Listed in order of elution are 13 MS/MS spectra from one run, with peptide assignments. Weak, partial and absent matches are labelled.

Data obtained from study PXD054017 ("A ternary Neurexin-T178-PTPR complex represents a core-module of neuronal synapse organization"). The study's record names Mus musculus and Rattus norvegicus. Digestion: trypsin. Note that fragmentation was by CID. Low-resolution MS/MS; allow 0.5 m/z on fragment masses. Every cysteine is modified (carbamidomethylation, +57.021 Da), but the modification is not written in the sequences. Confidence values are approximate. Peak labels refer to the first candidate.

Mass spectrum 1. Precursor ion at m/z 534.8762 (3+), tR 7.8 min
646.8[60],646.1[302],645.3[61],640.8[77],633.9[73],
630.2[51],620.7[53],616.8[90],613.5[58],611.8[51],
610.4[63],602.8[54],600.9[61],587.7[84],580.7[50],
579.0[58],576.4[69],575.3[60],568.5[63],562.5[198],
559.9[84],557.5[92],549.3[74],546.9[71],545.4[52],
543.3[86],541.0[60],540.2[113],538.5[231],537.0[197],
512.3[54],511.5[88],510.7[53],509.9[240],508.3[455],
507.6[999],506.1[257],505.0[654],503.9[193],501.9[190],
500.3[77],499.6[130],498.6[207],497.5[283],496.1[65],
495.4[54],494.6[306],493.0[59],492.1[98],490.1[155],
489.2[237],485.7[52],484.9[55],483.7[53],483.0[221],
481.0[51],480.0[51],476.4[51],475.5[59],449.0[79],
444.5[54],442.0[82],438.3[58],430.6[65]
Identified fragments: no ion series assigned
Matches: no reliable match

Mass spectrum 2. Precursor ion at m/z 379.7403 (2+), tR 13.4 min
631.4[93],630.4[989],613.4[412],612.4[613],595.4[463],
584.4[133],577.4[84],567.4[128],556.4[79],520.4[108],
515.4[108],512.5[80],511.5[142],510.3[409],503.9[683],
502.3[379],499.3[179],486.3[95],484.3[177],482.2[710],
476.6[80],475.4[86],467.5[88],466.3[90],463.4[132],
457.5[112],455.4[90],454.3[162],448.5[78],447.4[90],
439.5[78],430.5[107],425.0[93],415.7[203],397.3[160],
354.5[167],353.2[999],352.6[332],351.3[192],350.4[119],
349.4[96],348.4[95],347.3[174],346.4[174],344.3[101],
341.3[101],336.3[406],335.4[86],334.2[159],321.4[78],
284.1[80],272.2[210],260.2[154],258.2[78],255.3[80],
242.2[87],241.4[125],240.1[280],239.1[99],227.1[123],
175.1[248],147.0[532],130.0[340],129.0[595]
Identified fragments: no ion series assigned
Matches: no reliable match

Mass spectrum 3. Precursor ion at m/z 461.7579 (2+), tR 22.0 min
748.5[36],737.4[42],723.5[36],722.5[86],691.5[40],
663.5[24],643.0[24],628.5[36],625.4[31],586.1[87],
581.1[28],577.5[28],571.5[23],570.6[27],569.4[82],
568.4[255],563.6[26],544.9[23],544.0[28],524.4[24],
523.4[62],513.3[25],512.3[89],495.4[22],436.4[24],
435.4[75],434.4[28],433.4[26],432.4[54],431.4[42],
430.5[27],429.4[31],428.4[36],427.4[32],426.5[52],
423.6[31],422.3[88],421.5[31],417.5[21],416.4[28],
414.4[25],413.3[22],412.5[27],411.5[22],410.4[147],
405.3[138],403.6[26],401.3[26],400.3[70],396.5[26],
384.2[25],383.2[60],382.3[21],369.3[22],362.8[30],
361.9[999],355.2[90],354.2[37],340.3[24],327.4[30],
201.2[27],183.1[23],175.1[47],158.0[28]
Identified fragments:
  175.1 y(1)
  183.1 b(2)-H2O
  201.2 b(2)
  361.9 y(6)++
  383.2 y(3)
  405.3 y(7)++
  512.3 y(4)
  513.3 y(4) iso1
  625.4 y(5)
  722.5 y(6)
  723.5 y(6) iso1
  748.5 b(7)
Matches:
  LSPLEHAR (prob. 90%)

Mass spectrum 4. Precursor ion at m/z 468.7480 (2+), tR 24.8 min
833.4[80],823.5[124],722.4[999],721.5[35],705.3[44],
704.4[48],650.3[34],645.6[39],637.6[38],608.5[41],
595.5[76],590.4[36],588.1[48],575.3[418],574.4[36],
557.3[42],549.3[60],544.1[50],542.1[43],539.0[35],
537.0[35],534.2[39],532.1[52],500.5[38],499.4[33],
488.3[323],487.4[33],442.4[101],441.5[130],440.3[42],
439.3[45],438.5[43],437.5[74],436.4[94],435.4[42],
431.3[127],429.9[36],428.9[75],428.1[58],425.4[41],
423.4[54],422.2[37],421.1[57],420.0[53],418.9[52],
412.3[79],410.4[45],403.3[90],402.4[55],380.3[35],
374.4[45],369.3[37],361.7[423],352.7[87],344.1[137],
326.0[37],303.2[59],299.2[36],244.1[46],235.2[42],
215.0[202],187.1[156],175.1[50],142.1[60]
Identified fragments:
  175.1 y(1)
  187.1 a(2)
  215.0 b(2)
  303.2 y(2)
  344.1 b(3)-H2O
  352.7 y(6)-H2O++
  361.7 y(6)++
  403.3 y(7)-H2O++
  431.3 y(3)
  488.3 y(4)
  557.3 y(5)-H2O
  575.3 y(5)
  704.4 y(6)-H2O
  722.4 y(6)
  823.5 y(7)
Matches:
  ITFSGQQR (prob. 98%)

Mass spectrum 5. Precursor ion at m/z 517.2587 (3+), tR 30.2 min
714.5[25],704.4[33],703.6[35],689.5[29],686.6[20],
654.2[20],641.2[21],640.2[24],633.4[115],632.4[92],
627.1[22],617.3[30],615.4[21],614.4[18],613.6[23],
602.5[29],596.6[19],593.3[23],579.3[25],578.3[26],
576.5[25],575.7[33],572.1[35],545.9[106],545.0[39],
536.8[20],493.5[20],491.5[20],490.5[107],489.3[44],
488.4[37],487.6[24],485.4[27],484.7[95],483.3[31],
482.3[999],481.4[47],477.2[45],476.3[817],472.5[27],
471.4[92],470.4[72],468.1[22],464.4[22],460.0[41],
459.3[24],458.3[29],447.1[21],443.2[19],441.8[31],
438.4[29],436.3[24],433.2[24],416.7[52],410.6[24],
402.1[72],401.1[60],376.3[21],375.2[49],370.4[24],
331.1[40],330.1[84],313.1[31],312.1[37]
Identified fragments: no ion series assigned
Matches: no peptide assigned

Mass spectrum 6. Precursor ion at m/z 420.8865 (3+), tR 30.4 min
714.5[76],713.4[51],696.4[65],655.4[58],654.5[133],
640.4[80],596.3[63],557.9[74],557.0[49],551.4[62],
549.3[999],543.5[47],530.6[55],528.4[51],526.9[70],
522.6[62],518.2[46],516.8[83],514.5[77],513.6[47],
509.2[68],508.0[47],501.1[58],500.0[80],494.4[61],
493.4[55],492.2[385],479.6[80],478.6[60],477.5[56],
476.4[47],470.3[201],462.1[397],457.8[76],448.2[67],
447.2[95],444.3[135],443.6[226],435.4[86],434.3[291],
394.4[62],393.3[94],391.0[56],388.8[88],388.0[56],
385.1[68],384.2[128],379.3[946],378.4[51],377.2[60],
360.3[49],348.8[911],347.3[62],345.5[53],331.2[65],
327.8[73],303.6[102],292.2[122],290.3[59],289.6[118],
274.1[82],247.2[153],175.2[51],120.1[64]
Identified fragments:
  120.1 F immonium
  289.6 b(5)-H2O++
  347.3 y(3)
  384.2 b(7)++ or y(10)+++
  470.3 y(8)++
  494.4 y(4)
  526.9 y(9)++
  551.4 y(5)
  596.3 b(5)
Matches:
  [Gln->pyro-Glu]-QPIHHNGFISK (prob. 65%)

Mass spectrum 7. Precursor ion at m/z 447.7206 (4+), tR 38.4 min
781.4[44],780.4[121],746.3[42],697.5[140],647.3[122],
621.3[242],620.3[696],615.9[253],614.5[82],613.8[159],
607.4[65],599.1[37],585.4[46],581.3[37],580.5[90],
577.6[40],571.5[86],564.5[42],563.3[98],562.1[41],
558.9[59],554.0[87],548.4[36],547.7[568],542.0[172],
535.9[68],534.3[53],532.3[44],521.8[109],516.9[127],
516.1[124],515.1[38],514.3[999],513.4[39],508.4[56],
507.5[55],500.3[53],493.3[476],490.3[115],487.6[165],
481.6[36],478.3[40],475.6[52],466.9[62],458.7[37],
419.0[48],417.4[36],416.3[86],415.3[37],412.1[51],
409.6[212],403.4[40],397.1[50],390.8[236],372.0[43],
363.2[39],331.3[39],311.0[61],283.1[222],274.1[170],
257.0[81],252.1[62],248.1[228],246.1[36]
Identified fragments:
  248.1 y(2)
  283.1 a(2)
  311.0 b(2)
  363.2 y(3)
  493.3 y(12)+++
  500.3 y(4)
  514.3 b(12)+++
  516.1 y(8)++
  521.8 b(8)++
  547.7 y(13)+++
  571.5 b(9)++
  613.8 y(10)++
  647.3 y(5)
  746.3 y(6)
Matches:
  FYNHPVHFVFHDTK (prob. 95%)

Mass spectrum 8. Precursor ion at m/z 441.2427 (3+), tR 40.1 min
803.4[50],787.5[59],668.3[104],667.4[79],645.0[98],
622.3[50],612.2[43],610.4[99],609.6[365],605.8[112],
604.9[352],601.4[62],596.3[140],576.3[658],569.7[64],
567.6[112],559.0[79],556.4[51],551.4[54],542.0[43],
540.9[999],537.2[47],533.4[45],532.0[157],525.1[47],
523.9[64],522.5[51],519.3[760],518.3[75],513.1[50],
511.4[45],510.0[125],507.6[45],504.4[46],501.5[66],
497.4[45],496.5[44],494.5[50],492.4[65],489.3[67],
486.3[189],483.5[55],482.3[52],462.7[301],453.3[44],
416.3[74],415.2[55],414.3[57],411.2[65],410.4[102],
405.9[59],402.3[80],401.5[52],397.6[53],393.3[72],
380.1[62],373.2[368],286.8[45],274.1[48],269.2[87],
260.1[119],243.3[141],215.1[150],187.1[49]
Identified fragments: no ion series assigned
Matches: not identified

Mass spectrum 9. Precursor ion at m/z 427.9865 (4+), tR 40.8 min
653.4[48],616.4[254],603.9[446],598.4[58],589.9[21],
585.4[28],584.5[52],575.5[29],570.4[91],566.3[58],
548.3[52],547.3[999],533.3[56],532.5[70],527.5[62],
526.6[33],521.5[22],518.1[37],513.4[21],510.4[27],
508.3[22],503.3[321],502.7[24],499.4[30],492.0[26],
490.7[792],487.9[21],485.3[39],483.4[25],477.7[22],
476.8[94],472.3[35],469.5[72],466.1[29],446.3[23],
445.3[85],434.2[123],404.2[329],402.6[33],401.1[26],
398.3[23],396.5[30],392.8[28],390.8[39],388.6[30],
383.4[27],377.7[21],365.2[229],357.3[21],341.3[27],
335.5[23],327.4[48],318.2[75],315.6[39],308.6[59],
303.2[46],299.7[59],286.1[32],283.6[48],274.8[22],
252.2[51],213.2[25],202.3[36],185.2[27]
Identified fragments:
  303.2 y(2)
  365.2 y(6)++ or b(9)+++
  404.2 y(3)
  434.2 b(7)++
  490.7 b(8)++
  503.3 y(4)
  547.3 b(9)++
  603.9 b(10)++
  616.4 y(5)
Matches:
  RHGVQECILLVTQR (prob. 99%)

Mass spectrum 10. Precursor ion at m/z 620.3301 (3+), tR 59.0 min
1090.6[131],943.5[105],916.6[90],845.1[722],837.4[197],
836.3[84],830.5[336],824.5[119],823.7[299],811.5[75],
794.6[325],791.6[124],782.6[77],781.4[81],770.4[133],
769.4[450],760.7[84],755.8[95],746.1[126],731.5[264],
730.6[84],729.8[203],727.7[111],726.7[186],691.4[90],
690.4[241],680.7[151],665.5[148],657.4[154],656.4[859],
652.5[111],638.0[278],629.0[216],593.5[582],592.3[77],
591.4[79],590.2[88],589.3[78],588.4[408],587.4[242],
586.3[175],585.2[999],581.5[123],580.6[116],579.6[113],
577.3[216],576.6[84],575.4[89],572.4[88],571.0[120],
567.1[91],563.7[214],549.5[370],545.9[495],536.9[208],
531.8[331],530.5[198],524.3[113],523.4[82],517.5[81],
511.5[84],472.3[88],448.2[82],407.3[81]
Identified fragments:
  472.3 b(8)++
  545.9 b(9)++
  585.2 y(5)
  586.3 y(5) iso1
  593.5 b(10)-H2O++
  638.0 b(11)++
  656.4 y(6)
  657.4 y(6) iso1
  665.5 y(11)++
  729.8 y(12)++
  769.4 y(7)
  770.4 y(7) iso1
  794.6 y(13)++
  845.1 y(14)++
  916.6 y(8)
  943.5 b(8)
  1090.6 b(9)
Matches:
  GITEEERQFLAPPMLK (prob. 99%)

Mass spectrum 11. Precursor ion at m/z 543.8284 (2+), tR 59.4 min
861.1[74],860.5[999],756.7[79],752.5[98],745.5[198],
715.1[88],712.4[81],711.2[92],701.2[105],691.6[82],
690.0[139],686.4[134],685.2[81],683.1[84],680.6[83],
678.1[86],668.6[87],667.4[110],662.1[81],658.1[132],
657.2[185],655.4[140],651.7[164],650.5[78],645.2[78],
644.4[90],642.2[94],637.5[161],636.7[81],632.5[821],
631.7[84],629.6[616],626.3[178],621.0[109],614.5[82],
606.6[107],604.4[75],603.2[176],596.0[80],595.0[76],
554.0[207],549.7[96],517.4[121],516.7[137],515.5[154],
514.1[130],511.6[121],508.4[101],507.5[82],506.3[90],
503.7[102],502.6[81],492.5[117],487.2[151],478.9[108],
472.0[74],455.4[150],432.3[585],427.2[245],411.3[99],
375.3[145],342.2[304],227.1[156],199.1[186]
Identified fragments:
  199.1 a(2)
  227.1 b(2)
  342.2 b(3)
  375.3 y(3)
  432.3 y(4)
  455.4 b(4)
  632.5 y(6)
  655.4 b(6)
  745.5 y(7)
  860.5 y(8)
Matches:
  LIDISIGSLR (prob. 99%)

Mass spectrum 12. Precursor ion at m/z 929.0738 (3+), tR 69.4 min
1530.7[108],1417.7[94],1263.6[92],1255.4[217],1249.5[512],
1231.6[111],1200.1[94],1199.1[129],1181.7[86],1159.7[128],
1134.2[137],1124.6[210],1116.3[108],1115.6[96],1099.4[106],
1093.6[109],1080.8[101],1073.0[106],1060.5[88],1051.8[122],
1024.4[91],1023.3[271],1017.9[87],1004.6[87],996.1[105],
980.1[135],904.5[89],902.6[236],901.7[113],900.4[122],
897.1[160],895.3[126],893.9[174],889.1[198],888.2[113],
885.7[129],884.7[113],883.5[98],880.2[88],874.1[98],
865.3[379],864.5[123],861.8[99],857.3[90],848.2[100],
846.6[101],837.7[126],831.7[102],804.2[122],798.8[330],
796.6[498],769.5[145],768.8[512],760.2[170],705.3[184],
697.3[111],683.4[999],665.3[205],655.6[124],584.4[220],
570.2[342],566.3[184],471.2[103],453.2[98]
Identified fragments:
  705.3 y(6)
  768.8 y(14)++
  848.2 y(7)-NH3
  865.3 y(7)
  1023.3 y(9)
  1024.4 y(9) iso1
  1060.5 y(19)++
  1093.6 b(9)
  1134.2 y(20)++
  1199.1 b(22)++
  1249.5 b(11)
  1255.4 y(11)
  1417.7 b(13)
  1530.7 b(14)
Matches:
  FENGAFTYYGVPAIMTSACSDNDVR (prob. 90%)

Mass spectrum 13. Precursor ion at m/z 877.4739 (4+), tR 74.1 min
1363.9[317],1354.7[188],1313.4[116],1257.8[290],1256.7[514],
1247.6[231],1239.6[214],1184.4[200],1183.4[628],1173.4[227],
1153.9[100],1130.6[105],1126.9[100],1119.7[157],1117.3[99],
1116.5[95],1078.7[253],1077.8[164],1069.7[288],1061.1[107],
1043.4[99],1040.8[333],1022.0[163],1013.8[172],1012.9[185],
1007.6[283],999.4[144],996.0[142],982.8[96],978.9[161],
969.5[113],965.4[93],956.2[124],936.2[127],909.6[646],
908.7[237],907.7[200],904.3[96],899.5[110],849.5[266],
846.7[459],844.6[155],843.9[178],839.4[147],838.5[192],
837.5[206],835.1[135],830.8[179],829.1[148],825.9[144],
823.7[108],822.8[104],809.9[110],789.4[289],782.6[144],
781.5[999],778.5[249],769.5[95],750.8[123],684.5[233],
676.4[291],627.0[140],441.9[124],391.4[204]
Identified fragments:
  391.4 y(7)++
  441.9 y(8)++
  684.5 y(6)
  769.5 b(9)
  781.5 y(7)
  782.6 y(7) iso1
  846.7 b(17)++
  908.7 y(15)++
  965.4 y(16)++
  1022.0 y(17)++
  1078.7 y(18)++
  1183.4 b(22)++
  1313.4 b(24)++
  1363.9 b(25)++
Matches:
  VAAQVDGGAQVQQVLNIECLRDFLTPPLLSVR (prob. 90%)